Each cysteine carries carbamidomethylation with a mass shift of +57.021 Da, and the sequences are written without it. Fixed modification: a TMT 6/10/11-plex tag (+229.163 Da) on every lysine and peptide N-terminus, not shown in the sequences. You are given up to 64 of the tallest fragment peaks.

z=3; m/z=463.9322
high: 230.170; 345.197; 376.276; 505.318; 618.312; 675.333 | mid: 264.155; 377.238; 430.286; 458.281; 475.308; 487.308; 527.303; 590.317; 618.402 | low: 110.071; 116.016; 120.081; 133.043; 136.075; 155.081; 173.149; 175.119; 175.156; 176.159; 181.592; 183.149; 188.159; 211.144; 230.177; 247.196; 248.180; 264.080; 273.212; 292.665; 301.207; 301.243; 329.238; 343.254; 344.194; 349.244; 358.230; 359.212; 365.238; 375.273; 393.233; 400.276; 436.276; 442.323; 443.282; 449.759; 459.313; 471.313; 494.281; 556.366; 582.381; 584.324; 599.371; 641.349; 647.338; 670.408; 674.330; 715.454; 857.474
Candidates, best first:
#1 DLCGPLEK (prob. 0.99)
Modified residues: only the fixed ones
Formula: C55[13C]8H106N12[15N]2O18S
Calculated monoisotopic mass: 1388.7739 Da
Mass error: +0.6 ppm
Matched intensity: 65%
Bonds covered: 7 of 7
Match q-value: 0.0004
Stretches of unproven order: none
Annotated peaks: 675.333 is b4, 505.318 is y2, 345.197 is b1, 376.276 is y1, 230.170 is cleaved tag, 618.312 is b3, 618.402 is y3, 458.281 is b2, 590.317 is a3, 487.308 is y2-H2O, 430.286 is a2, 647.338 is a4, 183.149 is internal-PL-CO, 715.454 is y4, 133.043 is imm(C(cam)), 155.081 is internal-GP, 358.230 is y4²⁺, 211.144 is internal-PL

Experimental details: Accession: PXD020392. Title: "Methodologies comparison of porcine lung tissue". Species: Sus scrofa domesticus. The sample: material: lung tissue; tmt mix: control and hydrogen sulfide inhalation lung samples; fraction: fraction 4. The protease used was trypsin. Spectra were recorded on Orbitrap Fusion Lumos using HCD fragmentation.